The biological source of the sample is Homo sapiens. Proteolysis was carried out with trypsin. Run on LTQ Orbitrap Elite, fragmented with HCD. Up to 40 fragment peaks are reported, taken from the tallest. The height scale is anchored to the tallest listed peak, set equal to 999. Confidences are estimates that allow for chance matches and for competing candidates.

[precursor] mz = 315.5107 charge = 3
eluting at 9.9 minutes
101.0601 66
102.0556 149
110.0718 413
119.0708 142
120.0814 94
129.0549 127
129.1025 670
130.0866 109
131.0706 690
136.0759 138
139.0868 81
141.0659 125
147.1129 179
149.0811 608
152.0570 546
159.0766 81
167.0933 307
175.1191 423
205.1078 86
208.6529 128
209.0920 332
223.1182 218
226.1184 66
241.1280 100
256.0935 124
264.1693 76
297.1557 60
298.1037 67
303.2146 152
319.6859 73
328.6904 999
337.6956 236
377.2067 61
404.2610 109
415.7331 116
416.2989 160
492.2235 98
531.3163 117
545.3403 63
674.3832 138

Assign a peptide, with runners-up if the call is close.
NGVEEIKR
Confidence: 0.99

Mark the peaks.
328.6904 -> y5-H2O++, 175.1191 -> y1, 337.6956 -> y5++, 416.2989 -> y3, 303.2146 -> y2, 102.0556 -> immonium E, 674.3832 -> y5, 208.6529 -> y3++, 264.1693 -> y4-H2O++, 545.3403 -> y4

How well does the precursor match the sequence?
The error is +1.7 ppm relative to the theoretical m/z of 315.5102.